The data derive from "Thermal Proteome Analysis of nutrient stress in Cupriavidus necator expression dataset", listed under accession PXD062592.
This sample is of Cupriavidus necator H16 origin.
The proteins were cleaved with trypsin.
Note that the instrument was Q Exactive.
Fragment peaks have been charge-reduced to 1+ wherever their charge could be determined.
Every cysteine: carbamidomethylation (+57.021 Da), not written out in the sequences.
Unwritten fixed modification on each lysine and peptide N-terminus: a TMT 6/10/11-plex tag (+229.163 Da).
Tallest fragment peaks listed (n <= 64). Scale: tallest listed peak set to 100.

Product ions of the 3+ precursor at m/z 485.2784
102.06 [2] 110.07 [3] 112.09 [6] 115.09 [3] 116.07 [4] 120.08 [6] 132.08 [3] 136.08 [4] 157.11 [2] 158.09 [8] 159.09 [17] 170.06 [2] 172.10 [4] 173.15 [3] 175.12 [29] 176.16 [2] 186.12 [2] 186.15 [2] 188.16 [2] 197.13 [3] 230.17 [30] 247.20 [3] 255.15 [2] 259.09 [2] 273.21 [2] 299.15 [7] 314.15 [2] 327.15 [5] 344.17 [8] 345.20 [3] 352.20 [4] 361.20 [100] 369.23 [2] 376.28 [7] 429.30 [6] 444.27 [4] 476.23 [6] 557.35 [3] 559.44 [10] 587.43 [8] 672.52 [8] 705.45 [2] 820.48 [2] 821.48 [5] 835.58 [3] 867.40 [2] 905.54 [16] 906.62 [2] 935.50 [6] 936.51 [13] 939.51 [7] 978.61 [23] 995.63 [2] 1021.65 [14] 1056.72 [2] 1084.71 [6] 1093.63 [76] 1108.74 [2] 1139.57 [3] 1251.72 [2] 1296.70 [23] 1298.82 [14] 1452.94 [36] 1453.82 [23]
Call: KIYDDWR, 0.95
Modifications: only the fixed ones | Chemical formula: C62[13C]8H106N14[15N]2O17 | Precursor mass error: +0.2 ppm | Matched intensity: 59% | Bonds covered: 4 of 6 | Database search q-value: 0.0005 | Source protein: ABC transporter substrate-binding protein (H16_A3688, Q0K5H6) | Species: Cupriavidus necator | Precursor neutral mass: 1452.813 Da | Order taken from the database: I2-D4
Peak assignments:
102.06 [2][none] 110.07 [3][none] 112.09 [6][imm(R-NH3)] 115.09 [3][none] 116.07 [4][none] 120.08 [6][none] 132.08 [3][none] 136.08 [4][imm(Y)] 157.11 [2][y(1)-H2O] 158.09 [8][y(1)-NH3] 159.09 [17][imm(W)] 170.06 [2][none] 172.10 [4][none] 173.15 [3][none] 175.12 [29][y(1)] 176.16 [2][none] 186.12 [2][none] 186.15 [2][none] 188.16 [2][none] 197.13 [3][none] 230.17 [30][tag ion] 247.20 [3][none] 255.15 [2][none] 259.09 [2][none] 273.21 [2][none] 299.15 [7][none] 314.15 [2][none] 327.15 [5][none] 344.17 [8][y(2)-NH3] 345.20 [3][none] 352.20 [4][none] 361.20 [100][y(2)] 369.23 [2][none] 376.28 [7][none] 429.30 [6][none] 444.27 [4][none] 476.23 [6][y(3)] 557.35 [3][none] 559.44 [10][a(1)] 587.43 [8][b(1)] 672.52 [8][a(2)] 705.45 [2][none] 820.48 [2][none] 821.48 [5][none] 835.58 [3][a(3)] 867.40 [2][y(6)] 905.54 [16][none] 906.62 [2][none] 935.50 [6][none] 936.51 [13][none] 939.51 [7][none] 978.61 [23][b(4)] 995.63 [2][none] 1021.65 [14][none] 1056.72 [2][none] 1084.71 [6][none] 1093.63 [76][b(5)] 1108.74 [2][none] 1139.57 [3][none] 1251.72 [2][none] 1296.70 [23][none] 1298.82 [14][none] 1452.94 [36][none] 1453.82 [23][p]